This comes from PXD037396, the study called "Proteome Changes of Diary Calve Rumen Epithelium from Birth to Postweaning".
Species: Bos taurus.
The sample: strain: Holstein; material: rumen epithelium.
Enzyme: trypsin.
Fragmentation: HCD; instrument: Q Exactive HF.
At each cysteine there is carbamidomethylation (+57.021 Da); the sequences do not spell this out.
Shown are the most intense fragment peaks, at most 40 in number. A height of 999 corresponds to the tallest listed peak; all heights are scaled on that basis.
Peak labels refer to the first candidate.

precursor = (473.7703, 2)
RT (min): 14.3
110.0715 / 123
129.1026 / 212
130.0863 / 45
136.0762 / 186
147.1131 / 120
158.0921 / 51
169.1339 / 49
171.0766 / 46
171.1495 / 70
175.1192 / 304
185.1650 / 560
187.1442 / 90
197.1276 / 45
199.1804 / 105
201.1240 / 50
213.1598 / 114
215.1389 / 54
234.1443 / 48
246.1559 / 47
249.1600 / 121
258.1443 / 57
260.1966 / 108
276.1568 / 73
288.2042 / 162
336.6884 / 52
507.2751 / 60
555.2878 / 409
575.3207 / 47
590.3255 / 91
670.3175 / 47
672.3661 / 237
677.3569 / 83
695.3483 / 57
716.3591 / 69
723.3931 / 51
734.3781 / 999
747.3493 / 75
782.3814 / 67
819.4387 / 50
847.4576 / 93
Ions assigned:
  175.1192 y1 +R
  590.3255 y6
  677.3569 y7 +S
  734.3781 y8 +G
  847.4576 y9 +I
  213.1598 b2 +VI
  158.0921 y1-17
  185.1650 a2
  201.1240 LS internal
  258.1443 IGS internal
Call: VIGSGSALSR - almost certain, 99%
PTMs: none
Monoisotopic mass: 945.5243 Da
Intensity explained: 45%
Bond coverage: 5 of 9
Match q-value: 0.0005
Order not shown by the fragments: G5-S9